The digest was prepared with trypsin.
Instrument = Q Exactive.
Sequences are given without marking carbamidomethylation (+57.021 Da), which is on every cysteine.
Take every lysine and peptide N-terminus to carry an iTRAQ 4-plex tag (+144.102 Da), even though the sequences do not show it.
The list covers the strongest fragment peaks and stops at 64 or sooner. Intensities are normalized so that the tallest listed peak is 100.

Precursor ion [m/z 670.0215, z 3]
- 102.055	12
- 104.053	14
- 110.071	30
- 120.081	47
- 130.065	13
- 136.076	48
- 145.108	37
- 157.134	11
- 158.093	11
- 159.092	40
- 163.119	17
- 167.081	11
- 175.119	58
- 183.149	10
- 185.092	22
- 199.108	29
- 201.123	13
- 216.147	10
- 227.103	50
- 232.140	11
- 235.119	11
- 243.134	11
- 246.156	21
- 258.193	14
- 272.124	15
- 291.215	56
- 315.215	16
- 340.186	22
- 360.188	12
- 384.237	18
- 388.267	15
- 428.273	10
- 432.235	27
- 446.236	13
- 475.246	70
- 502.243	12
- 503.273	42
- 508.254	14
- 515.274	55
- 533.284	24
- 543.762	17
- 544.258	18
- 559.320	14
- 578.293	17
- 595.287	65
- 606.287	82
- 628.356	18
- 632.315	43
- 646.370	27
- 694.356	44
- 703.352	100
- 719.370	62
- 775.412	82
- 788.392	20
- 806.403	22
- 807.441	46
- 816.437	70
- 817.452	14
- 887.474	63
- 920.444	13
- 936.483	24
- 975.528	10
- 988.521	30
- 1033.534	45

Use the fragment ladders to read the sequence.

The precursor appears at m/z 670.0215 with charge 3+; its neutral mass is 2007.043 Da.

Here is the y series, read from the C-terminus and starting from water plus a proton (19.018):
y1 175.119: +156.101 = R
y 508.254: +333.135 = a gap consistent with F + W
y 595.287: +87.033 = S
y 694.356: +99.069 = V
y 807.441: +113.085 = L/I
y 936.483: +129.042 = E
y 1033.534: +97.051 = P
Gap from the last y ion to MH+: 974.52 = an unread stretch

b ladder as read from the N-terminus, with a proton (1.007) as the base:
b1 246.156: +245.149 = T with the terminal +144.10
b2 432.235: +186.079 = W
b3 533.284: +101.049 = T
b4 646.370: +113.086 = L/I
b5 775.412: +129.042 = E
b7 975.528: +200.116 = a gap consistent with L/I + S, or T + V

Partial sequence: TWTLE[200.116]PELVS[333.135]R. L is written for L/I.

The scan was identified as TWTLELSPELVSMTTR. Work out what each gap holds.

200.116 Da is LS, whose residues add up to 200.116.
333.135 Da is MTT, whose residues add up to 333.136.
Whole peptide: calculated 2007.047 Da, measured 2007.043.

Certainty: 99%
Peak labels: 102.06 = imm. E, 104.05 = imm. M, 145.11 = tag ion, 158.09 = y1-NH3, 159.09 = imm. W, 175.12 = y1, 246.16 = b1, 340.19 = internal-PEL, 360.19 = y3-NH3, 432.24 = b2, 508.25 = y4, 515.27 = b3-H2O, 533.28 = b3, 595.29 = y5, 628.36 = b4-H2O, 646.37 = b4, 694.36 = y6, 775.41 = b5, 807.44 = y7, 936.48 = y8, 975.53 = b7, 1033.53 = y9